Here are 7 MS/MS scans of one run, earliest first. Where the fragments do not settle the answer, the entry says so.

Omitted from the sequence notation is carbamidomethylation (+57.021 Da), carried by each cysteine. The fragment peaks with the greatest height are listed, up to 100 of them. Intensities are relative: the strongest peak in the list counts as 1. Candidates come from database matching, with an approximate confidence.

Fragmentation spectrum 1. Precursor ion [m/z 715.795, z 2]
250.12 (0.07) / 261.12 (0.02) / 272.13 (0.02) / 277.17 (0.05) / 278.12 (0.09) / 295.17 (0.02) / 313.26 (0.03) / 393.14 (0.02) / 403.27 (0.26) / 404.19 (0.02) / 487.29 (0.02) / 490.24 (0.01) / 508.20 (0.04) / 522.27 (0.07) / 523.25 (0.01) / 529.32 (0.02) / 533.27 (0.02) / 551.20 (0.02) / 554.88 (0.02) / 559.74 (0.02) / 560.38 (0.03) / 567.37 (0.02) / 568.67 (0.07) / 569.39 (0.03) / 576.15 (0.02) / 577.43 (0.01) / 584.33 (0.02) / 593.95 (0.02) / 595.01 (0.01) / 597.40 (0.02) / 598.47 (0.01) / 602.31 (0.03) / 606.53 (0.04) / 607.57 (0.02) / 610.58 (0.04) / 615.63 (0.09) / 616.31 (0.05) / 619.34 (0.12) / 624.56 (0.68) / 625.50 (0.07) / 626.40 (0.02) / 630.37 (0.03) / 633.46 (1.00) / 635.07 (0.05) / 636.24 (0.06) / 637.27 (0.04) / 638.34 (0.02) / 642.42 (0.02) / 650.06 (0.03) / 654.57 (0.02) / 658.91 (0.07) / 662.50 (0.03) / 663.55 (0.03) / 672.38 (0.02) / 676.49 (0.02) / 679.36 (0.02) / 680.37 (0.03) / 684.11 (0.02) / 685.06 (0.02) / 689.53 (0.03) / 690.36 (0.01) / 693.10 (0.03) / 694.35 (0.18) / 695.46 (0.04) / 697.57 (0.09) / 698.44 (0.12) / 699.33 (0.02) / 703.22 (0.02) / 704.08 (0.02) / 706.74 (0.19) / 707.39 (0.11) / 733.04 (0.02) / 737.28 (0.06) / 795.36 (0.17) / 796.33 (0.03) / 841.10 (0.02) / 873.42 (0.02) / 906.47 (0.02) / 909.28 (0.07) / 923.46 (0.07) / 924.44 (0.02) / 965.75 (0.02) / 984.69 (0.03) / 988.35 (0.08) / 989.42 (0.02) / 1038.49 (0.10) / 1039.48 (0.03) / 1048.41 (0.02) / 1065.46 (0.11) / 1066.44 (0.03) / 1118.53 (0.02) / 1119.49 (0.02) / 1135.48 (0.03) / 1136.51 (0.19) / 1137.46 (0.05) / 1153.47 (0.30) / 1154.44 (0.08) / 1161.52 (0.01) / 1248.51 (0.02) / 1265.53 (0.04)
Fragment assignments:
295.17: y2
522.27: y4
637.27: y5
694.35: y6
795.36: y7
923.46: y8
1038.49: y9
1153.47: y10
278.12: b2
393.14: b3
508.20: b4
636.24: b5
737.28: b6
909.28: b8
1065.46: b9
1136.51: b10
1265.53: b11
633.46: b11^2
277.17: y2-H2O
906.47: y8-NH3
1135.48: y10-H2O
1048.41: b9-NH3
1248.51: b11-NH3
624.56: b11-H2O^2
250.12: a2
619.34: y5-H2O or b5-NH3
706.74: precursor-H2O^2
523.25: y4 M+1
638.34: y5 M+1
695.46: y6 M+1
796.33: y7 M+1
924.44: y8 M+1
1039.48: y9 M+1
1066.44: b9 M+1
1137.46: b10 M+1
1154.44: y10 M+1
Shortlist:
1. NYDN(deam)QTGDRAEF 98%
Modifications: deamidation on N4
Calculated mass: 1429.5746 Da
Cleavages seen: 10 of 11
Residues whose order the peaks leave open: N1-Y2

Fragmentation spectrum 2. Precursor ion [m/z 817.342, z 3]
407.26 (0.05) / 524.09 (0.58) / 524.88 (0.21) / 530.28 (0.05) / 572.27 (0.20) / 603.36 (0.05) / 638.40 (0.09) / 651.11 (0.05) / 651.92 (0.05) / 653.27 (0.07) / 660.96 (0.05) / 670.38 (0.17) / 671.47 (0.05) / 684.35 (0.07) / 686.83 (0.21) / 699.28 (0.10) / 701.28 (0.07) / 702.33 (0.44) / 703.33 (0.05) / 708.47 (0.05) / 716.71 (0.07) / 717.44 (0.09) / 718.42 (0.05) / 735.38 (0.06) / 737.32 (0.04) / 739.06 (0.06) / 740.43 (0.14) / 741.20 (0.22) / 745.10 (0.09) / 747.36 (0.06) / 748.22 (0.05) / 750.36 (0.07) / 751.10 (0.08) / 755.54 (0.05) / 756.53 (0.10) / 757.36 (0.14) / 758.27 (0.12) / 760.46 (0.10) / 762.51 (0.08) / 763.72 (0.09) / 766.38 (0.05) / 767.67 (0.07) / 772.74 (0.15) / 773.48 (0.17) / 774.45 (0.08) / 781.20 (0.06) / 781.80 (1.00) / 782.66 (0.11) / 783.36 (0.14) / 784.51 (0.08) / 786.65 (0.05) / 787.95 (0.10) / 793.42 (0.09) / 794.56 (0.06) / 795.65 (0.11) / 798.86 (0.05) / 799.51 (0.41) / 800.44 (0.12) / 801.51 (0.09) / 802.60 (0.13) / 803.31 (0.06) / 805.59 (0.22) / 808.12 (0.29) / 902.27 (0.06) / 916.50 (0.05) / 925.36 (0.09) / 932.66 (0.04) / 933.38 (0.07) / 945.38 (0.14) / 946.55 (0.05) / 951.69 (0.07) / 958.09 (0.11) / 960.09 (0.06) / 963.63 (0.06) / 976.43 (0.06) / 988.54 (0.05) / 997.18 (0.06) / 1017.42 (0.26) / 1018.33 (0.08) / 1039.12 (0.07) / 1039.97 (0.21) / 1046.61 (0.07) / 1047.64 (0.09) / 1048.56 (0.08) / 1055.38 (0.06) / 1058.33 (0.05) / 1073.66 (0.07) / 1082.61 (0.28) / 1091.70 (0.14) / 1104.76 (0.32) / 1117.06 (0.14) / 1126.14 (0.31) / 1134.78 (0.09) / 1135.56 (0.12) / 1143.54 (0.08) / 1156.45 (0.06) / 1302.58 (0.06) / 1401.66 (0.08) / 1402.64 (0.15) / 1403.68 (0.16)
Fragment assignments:
902.27: y7
960.09: y15^2
1104.76: y18^2
916.50: b8
603.36: b10^2
660.96: b11^2
717.44: b12^2
699.28: b17^3
1091.70: b18^2
670.38: b6-H2O
783.36: b7-H2O
1082.61: b18-H2O^2
1126.14: b19-H2O^2
773.48: y6 or a7
1017.42: y8 or y16^2
671.47: b6-H2O M+1
784.51: b7-H2O M+1
Shortlist:
1. ELSSDRLN(deam)CEDIDECRTSSY 98%
Modifications: deamidation on N8
Calculated mass: 2449.0009 Da
Cleavages seen: 9 of 19
Residues whose order the peaks leave open: E1-L2, S3-D5, R6-N8, C9-E10, E14-T17, S19-Y20

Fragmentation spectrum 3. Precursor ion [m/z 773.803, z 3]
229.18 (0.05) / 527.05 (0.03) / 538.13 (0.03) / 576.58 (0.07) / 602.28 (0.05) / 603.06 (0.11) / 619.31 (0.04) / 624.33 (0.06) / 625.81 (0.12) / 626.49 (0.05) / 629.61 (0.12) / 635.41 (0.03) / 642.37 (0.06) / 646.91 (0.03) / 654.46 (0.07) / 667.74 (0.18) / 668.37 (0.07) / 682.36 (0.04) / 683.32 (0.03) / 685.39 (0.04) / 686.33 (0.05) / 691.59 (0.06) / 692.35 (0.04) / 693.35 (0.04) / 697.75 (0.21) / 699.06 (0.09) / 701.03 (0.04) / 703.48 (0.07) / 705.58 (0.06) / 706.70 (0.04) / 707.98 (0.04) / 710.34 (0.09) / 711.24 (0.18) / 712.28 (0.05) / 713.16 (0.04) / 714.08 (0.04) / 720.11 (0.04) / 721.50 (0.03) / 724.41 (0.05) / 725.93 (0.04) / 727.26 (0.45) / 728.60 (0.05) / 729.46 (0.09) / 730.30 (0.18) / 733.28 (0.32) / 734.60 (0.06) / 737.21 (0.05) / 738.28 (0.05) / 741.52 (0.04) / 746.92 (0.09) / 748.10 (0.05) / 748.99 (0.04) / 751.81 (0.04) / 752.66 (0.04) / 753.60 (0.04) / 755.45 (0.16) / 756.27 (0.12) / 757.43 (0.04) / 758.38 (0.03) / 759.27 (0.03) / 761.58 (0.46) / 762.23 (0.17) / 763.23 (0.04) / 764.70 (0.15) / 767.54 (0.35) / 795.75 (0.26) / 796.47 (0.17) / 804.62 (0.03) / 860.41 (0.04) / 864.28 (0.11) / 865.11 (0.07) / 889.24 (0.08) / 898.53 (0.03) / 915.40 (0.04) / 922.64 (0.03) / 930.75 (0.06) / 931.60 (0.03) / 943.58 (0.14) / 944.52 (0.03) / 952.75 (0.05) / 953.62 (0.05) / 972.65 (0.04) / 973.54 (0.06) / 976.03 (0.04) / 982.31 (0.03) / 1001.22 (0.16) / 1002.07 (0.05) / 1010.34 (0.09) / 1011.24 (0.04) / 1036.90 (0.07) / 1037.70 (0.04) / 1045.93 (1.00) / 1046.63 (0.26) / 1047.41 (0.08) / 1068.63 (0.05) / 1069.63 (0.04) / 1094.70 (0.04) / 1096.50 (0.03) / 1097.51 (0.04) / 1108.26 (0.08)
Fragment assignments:
229.18: y2
898.53: y9
1068.63: y11
625.81: b11^2
711.24: b13^2
889.24: b16^2
1010.34: b19^2
1045.93: b20^2
697.75: b20^3
1001.22: b19-H2O^2
767.54: precursor-H2O^3
1069.63: y11 M+1
Shortlist:
1. RNILKEKGIVVGIKLDQGGAPL isolated at M+1 80%
2. RN(deam)ILKEKGIVVGIKLDQGGAPL 10%
Either deamidation, or the instrument picked a heavier isotope.

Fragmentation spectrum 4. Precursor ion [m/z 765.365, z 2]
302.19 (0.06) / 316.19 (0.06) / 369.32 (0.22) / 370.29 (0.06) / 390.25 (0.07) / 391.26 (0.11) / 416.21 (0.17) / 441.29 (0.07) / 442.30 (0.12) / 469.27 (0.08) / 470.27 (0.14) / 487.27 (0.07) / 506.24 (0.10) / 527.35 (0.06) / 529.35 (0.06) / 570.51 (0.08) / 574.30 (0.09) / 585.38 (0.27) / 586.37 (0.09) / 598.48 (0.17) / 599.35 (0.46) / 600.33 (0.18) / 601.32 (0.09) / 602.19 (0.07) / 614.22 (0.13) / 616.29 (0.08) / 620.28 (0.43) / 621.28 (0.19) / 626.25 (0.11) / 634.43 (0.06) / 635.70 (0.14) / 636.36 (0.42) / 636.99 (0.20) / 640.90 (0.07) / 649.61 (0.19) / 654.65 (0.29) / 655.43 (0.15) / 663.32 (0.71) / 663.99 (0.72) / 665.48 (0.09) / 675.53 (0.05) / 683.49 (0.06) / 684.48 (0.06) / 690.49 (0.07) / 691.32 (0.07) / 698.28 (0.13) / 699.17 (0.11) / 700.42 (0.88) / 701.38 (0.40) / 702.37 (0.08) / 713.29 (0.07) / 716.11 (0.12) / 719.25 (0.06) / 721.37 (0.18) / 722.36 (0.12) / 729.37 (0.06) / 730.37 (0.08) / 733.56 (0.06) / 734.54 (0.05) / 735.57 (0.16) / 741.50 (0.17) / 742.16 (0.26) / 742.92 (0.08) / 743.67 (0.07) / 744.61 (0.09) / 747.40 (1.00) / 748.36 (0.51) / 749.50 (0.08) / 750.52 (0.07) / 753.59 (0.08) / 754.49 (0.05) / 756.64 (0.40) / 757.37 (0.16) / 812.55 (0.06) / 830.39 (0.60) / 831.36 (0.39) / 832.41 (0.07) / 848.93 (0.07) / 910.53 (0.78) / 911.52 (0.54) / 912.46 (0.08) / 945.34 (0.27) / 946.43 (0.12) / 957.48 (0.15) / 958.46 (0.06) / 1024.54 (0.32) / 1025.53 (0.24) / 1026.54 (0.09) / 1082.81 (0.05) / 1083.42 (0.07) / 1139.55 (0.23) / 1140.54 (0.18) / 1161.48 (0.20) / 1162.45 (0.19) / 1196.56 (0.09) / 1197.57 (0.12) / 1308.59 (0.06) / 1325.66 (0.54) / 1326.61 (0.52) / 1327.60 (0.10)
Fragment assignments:
391.26: y3
506.24: y4
620.28: y5
830.39: y7
945.34: y8
1161.48: y10
369.32: b3
585.38: b5
700.42: b6
910.53: b8
1024.54: b9
1139.55: b10
570.51: b10^2
1196.56: b11
1325.66: b12
663.32: b12^2
316.19: y2-H2O
683.49: b6-NH3
1308.59: b12-NH3
756.64: precursor-H2O^2
370.29: b3 M+1
586.37: b5 M+1
621.28: y5 M+1
701.38: b6 M+1
831.36: y7 M+1
911.52: b8 M+1
946.43: y8 M+1
1025.53: b9 M+1
1140.54: b10 M+1
1326.61: b12 M+1
Shortlist:
1. RLVSEDPINDGEW 99%
Modifications: none
Calculated mass: 1528.7158 Da
Cleavages seen: 8 of 12
Residues whose order the peaks leave open: R1-V3, S4-E5, P7-I8

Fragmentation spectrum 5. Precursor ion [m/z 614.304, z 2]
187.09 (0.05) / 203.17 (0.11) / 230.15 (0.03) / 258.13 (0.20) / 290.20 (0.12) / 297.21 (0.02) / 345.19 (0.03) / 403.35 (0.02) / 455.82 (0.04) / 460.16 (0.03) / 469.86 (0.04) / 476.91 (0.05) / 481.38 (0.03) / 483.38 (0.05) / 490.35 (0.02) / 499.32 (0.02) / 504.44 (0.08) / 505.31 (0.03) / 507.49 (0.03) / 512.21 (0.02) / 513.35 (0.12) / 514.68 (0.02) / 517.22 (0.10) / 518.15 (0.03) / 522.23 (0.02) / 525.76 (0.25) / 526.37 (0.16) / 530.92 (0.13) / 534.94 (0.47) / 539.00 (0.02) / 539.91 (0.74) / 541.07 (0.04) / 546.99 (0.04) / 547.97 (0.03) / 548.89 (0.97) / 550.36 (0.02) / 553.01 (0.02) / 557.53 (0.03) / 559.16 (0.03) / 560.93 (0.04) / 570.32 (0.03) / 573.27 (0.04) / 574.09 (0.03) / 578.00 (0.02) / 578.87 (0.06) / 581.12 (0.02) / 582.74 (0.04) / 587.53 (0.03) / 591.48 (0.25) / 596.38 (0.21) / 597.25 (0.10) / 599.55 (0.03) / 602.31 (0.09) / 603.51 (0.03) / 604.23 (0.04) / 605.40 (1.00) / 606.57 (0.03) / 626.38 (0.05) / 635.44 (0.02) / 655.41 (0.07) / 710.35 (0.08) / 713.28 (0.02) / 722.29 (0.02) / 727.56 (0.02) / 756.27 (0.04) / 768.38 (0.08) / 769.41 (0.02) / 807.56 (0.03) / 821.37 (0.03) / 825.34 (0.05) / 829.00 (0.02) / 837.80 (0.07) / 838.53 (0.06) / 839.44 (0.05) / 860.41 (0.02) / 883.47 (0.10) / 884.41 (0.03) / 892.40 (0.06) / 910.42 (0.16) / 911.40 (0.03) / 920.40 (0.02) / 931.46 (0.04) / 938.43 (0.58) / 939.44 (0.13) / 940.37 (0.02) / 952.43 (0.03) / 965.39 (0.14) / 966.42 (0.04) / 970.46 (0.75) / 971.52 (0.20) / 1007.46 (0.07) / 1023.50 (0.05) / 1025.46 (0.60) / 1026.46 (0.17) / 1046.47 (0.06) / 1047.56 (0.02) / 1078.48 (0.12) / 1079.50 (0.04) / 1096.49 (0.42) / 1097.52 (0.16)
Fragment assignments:
203.17: y2
290.20: y3
403.35: y4
655.41: y6
768.38: y7
883.47: y8
970.46: y9
258.13: b2
345.19: b3
460.16: b4
573.27: b5
710.35: b6
825.34: b7
938.43: b8
1025.46: b9
513.35: b9^2
1096.49: b10
548.89: b10^2
952.43: y9-H2O
920.40: b8-H2O
1007.46: b9-H2O
1078.48: b10-H2O
230.15: a2
910.42: a8
605.40: precursor-H2O^2
769.41: y7 M+1
884.41: y8 M+1
939.44: b8 M+1
971.52: y9 M+1
1026.46: b9 M+1
1097.52: b10 M+1
Shortlist:
1. AWSDLHN(deam)LSAL 99%
Modifications: deamidation on N7
Calculated mass: 1226.5932 Da
Cleavages seen: 9 of 10
Residues whose order the peaks leave open: A1-W2

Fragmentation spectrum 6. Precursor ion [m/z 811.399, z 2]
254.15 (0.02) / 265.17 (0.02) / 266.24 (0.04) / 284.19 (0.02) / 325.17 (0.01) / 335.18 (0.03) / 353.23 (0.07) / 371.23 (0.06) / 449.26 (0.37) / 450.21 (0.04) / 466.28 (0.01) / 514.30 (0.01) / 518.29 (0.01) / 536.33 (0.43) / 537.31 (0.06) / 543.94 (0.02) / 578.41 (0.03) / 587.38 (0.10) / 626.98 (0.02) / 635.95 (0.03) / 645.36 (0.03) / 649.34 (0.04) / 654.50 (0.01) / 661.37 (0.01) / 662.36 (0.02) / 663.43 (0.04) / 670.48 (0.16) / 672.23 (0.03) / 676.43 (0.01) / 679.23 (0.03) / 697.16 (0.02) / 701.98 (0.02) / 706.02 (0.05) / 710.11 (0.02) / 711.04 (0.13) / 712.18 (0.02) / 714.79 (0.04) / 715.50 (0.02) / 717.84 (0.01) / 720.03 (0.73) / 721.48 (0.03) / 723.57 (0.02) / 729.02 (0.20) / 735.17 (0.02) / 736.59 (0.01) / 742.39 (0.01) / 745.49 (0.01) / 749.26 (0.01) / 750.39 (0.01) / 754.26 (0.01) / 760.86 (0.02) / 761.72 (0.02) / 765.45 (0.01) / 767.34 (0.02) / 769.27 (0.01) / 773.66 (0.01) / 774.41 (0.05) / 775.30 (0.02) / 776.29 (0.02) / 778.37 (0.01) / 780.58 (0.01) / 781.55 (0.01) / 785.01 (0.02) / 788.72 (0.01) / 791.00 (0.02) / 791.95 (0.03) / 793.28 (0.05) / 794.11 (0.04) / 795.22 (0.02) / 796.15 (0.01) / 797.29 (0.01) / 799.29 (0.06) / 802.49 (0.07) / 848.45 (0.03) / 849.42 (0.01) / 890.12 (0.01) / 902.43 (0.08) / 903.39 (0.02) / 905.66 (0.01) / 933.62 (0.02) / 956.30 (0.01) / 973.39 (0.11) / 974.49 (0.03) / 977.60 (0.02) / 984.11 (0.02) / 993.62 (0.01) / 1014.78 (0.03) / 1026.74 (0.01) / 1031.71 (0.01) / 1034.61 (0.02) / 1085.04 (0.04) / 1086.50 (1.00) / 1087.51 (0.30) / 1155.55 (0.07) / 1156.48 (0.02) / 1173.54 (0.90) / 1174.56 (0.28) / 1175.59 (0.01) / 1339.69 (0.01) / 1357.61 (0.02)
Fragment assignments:
449.26: y4
536.33: y5
649.34: y6
848.45: y8
645.36: b5
774.41: b6
902.43: b7
973.39: b8
1086.50: b9
1173.54: b10
587.38: b10^2
1357.61: b12
729.02: b13^2
335.18: y3-NH3
1155.55: b10-H2O
670.48: b12-H2O^2
720.03: b13-H2O^2
371.23: a3
802.49: precursor-H2O^2
450.21: y4 M+1
537.31: y5 M+1
775.30: b6 M+1
849.42: y8 M+1
903.39: b7 M+1
974.49: b8 M+1
1087.51: b9 M+1
1174.56: b10 M+1
Shortlist:
1. RLEDMEQALSPSVF 99%
Modifications: none
Calculated mass: 1620.7818 Da
Cleavages seen: 8 of 13
Residues whose order the peaks leave open: R1-M5, P11-S12

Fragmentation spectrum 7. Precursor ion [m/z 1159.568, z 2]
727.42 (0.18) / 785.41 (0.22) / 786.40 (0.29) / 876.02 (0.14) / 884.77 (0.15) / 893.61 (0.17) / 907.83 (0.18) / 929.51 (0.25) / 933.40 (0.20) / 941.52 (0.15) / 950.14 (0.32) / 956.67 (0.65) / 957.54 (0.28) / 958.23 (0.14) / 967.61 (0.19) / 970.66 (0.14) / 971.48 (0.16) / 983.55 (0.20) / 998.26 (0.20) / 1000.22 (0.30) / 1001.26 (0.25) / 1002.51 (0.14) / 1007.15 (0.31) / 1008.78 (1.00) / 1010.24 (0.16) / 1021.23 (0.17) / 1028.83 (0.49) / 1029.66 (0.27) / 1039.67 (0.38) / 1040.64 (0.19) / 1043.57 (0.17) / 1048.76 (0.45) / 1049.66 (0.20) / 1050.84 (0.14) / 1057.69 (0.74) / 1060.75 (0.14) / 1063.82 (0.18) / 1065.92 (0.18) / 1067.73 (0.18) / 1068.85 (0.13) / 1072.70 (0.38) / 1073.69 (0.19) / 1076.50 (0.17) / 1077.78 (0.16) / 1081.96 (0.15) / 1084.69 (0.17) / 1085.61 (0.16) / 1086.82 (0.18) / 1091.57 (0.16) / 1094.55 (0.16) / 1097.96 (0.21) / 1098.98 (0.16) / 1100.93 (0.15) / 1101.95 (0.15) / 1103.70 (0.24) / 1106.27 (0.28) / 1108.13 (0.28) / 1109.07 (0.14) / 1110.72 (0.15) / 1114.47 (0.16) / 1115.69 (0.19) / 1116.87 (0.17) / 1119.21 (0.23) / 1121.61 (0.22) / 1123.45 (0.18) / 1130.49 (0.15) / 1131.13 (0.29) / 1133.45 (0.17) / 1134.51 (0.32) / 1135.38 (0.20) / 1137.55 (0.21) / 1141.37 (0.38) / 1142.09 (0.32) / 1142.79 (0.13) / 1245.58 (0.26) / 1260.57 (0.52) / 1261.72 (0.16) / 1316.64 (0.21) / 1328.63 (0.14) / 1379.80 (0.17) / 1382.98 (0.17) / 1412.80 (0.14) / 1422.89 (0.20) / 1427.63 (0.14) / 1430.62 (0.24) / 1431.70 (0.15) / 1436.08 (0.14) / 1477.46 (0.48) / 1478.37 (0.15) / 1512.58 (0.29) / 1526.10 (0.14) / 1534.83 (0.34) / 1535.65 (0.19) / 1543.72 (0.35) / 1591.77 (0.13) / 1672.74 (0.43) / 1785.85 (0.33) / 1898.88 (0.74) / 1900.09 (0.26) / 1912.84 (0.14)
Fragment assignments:
1591.77: y14
1028.83: y18^2
1072.70: y19^2
727.42: b7
929.51: b9
1043.57: b10
1130.49: b11
1245.58: b12
1316.64: b13
1430.62: b14
1543.72: b15
1672.74: b16
1785.85: b17
1898.88: b18
950.14: b18^2
1007.15: b19^2
1057.69: b20^2
786.40: a8
1431.70: b14 M+1
Shortlist:
1. SSSPRVLSN(deam)NSDANLELINTW 80%
2. SSSPRVLSNN(deam)SDANLELINTW 15%
These differ only in where the modification sits.

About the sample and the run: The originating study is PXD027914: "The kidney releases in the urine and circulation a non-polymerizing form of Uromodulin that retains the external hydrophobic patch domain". Taxon: Homo sapiens. Digested with chymotrypsin. Fragmentation by CID. The fragment scans are low resolution (about ±0.5 m/z).